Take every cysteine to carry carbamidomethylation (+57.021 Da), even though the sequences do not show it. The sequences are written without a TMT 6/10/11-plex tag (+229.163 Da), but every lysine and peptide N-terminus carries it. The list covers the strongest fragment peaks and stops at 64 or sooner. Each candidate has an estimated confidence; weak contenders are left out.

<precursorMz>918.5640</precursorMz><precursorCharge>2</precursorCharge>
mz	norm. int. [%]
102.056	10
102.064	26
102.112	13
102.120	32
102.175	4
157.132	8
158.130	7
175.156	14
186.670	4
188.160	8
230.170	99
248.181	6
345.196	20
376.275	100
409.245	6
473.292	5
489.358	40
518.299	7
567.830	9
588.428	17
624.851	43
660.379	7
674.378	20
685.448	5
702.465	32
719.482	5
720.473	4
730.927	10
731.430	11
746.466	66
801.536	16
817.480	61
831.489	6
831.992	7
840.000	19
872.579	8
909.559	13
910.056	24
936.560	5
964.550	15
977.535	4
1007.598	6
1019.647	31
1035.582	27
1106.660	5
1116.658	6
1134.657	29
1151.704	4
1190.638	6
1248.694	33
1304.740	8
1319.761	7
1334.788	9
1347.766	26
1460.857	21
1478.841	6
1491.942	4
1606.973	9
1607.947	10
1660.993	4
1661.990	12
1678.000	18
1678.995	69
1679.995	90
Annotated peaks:
intact tag: 230.170
b1: 345.196
y1: 376.275
internal KD: 473.292
y2: 489.358
b5^2+: 518.299
b6^2+: 567.830
y3: 588.428
b7^2+: 624.851
b8^2+: 674.378
y4-NH3: 685.448
b9^2+: 730.927
b9^2+ isotope: 731.430
y9^2+: 746.466
y5: 801.536
b3: 817.480
y6: 872.579
prec-H2O^2+: 909.559
prec-NH3^2+: 910.056
b4: 964.550
y7: 1019.647
b5: 1035.582
a6: 1106.660
b6: 1134.657
b7: 1248.694
a8: 1319.761
b8: 1347.766
b9: 1460.857
y9: 1491.942
Match: DKDFAVNVIK
Confidence in the match: confident
Competing matches: -
Calculated mass: 1835.1125 Da
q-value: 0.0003
Protein: inorganic diphosphatase (PPA1, A0A8V0ZLD1)
Taxon: Gallus gallus
Observed mass: 1835.113 Da

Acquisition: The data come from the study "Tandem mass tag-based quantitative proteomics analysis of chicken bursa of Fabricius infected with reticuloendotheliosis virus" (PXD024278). The sample analysed here came from Gallus gallus. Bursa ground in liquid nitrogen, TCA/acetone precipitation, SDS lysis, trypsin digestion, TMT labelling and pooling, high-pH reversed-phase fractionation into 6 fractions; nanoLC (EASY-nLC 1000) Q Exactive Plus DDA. Sample details: strain: specific-pathogen-free chicken; material: bursa of Fabricius; fraction: 5. The digest was prepared with trypsin. Mass spectrometer: Q Exactive Plus. Fragmentation method: HCD.